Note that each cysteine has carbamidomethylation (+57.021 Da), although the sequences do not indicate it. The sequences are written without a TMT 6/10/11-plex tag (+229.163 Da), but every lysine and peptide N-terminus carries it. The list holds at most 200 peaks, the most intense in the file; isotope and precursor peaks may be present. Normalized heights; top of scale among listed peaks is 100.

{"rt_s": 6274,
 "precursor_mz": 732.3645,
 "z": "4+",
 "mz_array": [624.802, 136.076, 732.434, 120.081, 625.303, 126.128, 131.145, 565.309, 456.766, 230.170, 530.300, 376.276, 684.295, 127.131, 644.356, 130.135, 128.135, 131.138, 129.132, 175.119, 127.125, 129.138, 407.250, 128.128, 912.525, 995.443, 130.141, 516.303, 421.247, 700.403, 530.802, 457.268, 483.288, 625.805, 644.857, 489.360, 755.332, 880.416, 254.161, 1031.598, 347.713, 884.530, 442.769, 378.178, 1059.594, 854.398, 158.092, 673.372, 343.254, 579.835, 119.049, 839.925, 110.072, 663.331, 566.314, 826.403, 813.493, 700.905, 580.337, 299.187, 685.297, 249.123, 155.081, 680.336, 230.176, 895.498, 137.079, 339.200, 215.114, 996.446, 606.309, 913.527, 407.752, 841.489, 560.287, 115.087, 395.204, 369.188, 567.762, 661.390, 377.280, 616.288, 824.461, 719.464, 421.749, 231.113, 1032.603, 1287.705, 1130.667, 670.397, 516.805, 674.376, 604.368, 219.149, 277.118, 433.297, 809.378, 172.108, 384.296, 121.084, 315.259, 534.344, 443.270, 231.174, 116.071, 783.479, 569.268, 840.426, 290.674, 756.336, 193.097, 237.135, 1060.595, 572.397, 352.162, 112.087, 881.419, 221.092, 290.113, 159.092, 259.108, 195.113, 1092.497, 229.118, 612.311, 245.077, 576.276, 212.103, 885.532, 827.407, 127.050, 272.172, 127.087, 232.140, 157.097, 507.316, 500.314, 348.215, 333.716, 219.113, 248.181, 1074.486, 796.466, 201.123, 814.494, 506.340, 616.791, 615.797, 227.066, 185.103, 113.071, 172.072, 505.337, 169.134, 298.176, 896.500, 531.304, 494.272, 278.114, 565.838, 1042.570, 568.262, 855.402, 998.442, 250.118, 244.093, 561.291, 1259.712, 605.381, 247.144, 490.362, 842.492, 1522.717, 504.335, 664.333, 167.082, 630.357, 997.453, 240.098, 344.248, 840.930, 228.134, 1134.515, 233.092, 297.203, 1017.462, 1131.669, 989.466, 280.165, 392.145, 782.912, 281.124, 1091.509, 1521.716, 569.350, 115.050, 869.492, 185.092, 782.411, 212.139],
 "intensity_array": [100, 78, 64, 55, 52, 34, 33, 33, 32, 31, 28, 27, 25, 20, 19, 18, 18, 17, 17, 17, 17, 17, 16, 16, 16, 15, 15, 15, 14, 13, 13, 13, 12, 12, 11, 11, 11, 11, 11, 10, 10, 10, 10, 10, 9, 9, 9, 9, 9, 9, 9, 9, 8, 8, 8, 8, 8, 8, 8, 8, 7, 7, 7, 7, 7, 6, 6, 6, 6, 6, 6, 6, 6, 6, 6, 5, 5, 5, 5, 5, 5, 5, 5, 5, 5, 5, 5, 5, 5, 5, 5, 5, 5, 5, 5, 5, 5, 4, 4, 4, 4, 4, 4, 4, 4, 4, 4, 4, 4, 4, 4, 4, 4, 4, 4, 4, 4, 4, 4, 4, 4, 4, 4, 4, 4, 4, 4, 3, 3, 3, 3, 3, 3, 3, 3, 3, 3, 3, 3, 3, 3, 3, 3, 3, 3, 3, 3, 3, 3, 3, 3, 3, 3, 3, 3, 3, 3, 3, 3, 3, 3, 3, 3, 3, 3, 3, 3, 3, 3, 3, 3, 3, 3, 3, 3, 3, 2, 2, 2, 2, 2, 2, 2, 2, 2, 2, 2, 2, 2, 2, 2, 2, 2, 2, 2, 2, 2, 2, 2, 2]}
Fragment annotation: y11++ = 624.802, immonium Y = 136.076, immonium F = 120.081, y11++ isotope = 625.303, reporter = 126.128, reporter = 131.145, y5 = 565.309, b7++ = 456.766, whole tag = 230.170, b8++ = 530.300, internal PRDAED = 684.295, reporter = 127.131, b10++ = 644.356, reporter = 130.135, reporter = 128.135, reporter = 131.138, reporter = 129.132, y1 = 175.119, reporter = 127.125, reporter = 129.138, reporter = 128.128, b7 = 912.525, y9 = 995.443, reporter = 130.141, b6++ = 421.247, b8++ isotope = 530.802, b7++ isotope = 457.268, b3-NH3 = 483.288, y11++ 2nd isotope = 625.805, b10++ isotope = 644.857, y8 = 880.416, internal PR = 254.161, a8 = 1031.598, b5++ = 347.713, a7 = 884.530, y3-NH3 = 378.178, b8 = 1059.594, y1-NH3 = 158.092, b9++ = 579.835, b13++ = 839.925, y5 isotope = 566.314, a6 = 813.493, b9++ isotope = 580.337, b4++ = 299.187, internal PRDAED isotope = 685.297, internal EF-CO = 249.123, internal GP = 155.081, y6 = 680.336, b7-NH3 = 895.498, immonium Y isotope = 137.079, b5-NH3++ = 339.200, y2-NH3 = 215.114, y9 isotope = 996.446, b7 isotope = 913.527, b6 = 841.489, y3 = 395.204, internal DPR = 369.188, y10-NH3++ = 567.762, y11-NH3++ = 616.288, b6-NH3 = 824.461, b6++ isotope = 421.749, a8 isotope = 1032.603, b10 = 1287.705, internal FV-CO = 219.149, internal EF = 277.118, y7 = 809.378, immonium F isotope = 121.084, whole tag isotope = 231.174, internal PRDAE = 569.268, b13++ isotope = 840.426, b4-NH3++ = 290.674, internal YG-CO = 193.097, b8 isotope = 1060.595, immonium R-NH3 = 112.087, y8 isotope = 881.419, internal YG = 221.092, internal EF-H2O = 259.108, internal PP = 195.113, internal VE = 229.118, internal ED = 245.077, y10++ = 576.276, internal GGP = 212.103, a7 isotope = 885.532, internal GP-CO = 127.087, y2 = 232.140, b3 = 500.314, b5++ isotope = 348.215, internal FA = 219.113, internal VE-CO = 201.123, a6 isotope = 814.494, y11-NH3++ isotope = 616.791, y11-H2O++ = 615.797, internal ED-H2O = 227.066, b7-NH3 isotope = 896.500, b8++ 2nd isotope = 531.304, y4 = 494.272, b8-NH3 = 1042.570, y10-NH3++ isotope = 568.262, a10 = 1259.712, internal FV = 247.144, b6 isotope = 842.492, y9 2nd isotope = 997.453, b13++ 2nd isotope = 840.930, y10-NH3 = 1134.515, internal FED = 392.145, b12++ isotope = 782.912, internal GG = 115.050, b12++ = 782.411
Candidates: {"RGGPPFAFVEFEDPRDAEDAVYGR": "99%"}
Mods: only the fixed ones | Chemical formula: C129[13C]4H193N34[15N]O40 | Mass error: +1.4 ppm | Share of listed intensity explained: 71% | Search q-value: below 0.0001 | Species: Homo sapiens | Order not shown by the fragments: R1-G3, F11-E12
Probable co-eluting peptide: EGGSIPVTLTFQEATGK (3+, m/z 731.74): y1 = 376.276, y2 = 433.297, y3 = 534.344, b4 = 560.287, y4 = 605.381, b5 = 673.372, b7 = 869.492

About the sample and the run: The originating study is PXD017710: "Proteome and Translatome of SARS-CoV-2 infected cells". The sample was taken from Homo sapiens. Recorded for this sample: run type: fraction series; material: cells; fraction: 4. Proteolytic enzyme: trypsin. Setup: Q Exactive HF, HCD.